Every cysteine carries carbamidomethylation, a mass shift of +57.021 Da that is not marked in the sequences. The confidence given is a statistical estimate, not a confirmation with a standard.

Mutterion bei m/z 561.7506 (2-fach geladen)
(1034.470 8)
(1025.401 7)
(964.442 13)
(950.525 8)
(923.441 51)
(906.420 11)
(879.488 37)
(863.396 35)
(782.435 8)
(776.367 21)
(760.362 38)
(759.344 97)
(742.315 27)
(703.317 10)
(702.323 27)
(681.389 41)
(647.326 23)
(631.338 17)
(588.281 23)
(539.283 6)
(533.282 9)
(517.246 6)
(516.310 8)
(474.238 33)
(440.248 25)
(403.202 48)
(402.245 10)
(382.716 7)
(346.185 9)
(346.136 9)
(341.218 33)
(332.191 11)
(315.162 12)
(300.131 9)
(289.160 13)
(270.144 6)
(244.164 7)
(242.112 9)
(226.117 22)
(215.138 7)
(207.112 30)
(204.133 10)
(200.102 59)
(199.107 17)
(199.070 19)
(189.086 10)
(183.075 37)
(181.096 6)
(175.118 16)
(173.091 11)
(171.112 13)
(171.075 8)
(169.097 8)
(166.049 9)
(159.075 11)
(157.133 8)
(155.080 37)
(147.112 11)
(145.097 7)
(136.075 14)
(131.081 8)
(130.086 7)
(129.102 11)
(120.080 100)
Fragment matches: 175.118: y1; 289.160: y3; 346.185: y4; 403.202: y5; 474.238: y6; 588.281: y7; 702.323: y8; 759.344: y9; 906.420: y10; 742.315: y9-NH3; 199.070: b2-H2O; 346.136: b3-H2O; 189.086: a2; 300.131: NNA internal; 120.080: imm F
Possible sequences: {"[+42.0106]-SSFGNNAGGGGR": "secure"}
Chemical formula: C44H67N17O18
Monoisotopic mass: 1121.4850 Da
Mass error: +1.5 ppm
Cleavages seen: 9 of 11
Protein match: DEAD-box ATP-dependent RNA helicase rde-12 (rde-12, P90897)
Residues whose order the peaks leave open: S1-S2

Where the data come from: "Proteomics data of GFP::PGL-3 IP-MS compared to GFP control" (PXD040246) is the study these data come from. Sample origin: Caenorhabditis elegans. Recorded for this sample: material: embryos; treatment: heat stress (26 °C); extract: GFP-Trap immunoprecipitation. The digestion used trypsin. Acquisition: HCD on Orbitrap Exploris 480.